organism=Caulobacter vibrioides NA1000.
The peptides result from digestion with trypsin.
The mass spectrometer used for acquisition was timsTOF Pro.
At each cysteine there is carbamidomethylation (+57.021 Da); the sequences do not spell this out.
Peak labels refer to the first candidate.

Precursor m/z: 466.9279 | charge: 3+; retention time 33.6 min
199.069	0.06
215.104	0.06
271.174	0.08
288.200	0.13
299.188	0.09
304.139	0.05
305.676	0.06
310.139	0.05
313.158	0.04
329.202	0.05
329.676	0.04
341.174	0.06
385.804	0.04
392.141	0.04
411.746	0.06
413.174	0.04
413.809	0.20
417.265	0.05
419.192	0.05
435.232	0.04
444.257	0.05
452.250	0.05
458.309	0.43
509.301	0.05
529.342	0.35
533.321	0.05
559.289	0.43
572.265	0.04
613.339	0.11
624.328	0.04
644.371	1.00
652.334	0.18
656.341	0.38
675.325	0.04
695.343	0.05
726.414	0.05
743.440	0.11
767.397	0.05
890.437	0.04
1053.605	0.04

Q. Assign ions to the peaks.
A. 288.200 is y2, 458.309 is y4, 529.342 is y5, 644.371 is y6, 743.440 is y7, 444.257 is b4, 559.289 is b5, 656.341 is b6, 271.174 is y2-17, 726.414 is y7-17, 411.746 is y8-18^2, 329.202 is b3-18, 215.104 is int VD, 310.139 is int PDP

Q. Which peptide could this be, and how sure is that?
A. AFKPDPVDAGLIR
Confidence in the match: confident, 99%

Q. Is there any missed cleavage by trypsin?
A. None were missed.

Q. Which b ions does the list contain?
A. b4, b5 and b6.

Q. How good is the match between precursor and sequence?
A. Computed m/z 466.9295, giving -3.4 ppm error.

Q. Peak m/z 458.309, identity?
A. The signal at m/z 458.309 corresponds to y4, namely the last 4 residues (GLIR), charge 1+.